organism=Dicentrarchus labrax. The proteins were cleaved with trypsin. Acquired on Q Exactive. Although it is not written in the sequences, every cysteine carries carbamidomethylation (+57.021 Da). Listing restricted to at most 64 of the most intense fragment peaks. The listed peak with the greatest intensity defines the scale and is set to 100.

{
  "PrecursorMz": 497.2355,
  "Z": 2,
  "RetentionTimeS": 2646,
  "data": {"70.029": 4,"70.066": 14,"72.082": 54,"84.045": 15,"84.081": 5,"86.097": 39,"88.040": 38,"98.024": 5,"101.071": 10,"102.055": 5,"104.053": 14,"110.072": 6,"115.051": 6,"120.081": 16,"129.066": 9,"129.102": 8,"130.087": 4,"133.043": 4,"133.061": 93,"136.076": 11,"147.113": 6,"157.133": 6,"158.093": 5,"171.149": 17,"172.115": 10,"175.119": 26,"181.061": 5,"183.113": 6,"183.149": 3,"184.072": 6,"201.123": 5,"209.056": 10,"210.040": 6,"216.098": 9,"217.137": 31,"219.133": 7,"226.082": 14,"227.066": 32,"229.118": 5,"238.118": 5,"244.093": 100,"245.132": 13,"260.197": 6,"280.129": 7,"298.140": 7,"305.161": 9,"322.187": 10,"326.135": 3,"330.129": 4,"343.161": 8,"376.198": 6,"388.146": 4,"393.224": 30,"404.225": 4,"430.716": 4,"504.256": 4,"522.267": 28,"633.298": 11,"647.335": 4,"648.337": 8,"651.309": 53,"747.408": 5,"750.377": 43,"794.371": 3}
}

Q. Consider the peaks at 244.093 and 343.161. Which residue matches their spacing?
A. The residue mass of valine (V) is 99.068, which matches the gap of 99.068.

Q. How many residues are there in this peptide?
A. 8 amino acid residues.

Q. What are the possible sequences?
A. DQVEEAFR (very strong)

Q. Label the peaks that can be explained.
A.
| m/z | ion |
|---|---|
| 175.12 | y1 |
| 322.19 | y2 |
| 393.22 | y3 |
| 522.27 | y4 |
| 651.31 | y5 |
| 750.38 | y6 |
| 244.09 | b2 |
| 343.16 | b3 |
| 158.09 | y1-NH3 |
| 305.16 | y2-NH3 |
| 376.20 | y3-NH3 |
| 504.26 | y4-H2O |
| 633.30 | y5-H2O |
| 430.72 | y7-H2O^2 |
| 226.08 | b2-H2O |
| 227.07 | b2-NH3 |
| 326.14 | b3-NH3 |
| 88.04 | a1 |
| 216.10 | a2 |
| 201.12 | int(VE-CO) |
| 229.12 | int(VE) |
| 330.13 | int(EEA) |
| 72.08 | imm V |
| 84.05 | imm E-H2O |
| 101.07 | imm Q |
| 102.06 | imm E |
| 120.08 | imm F |

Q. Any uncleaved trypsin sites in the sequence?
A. No missed sites.

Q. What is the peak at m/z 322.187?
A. Peak at m/z 322.187, assigned y2: the last 2 residues (FR), charge 1+.

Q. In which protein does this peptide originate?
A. Fatty acid synthase (A0A8C4H7B7), residues 1865 to 1872; it is shared, with other genes numbering 5.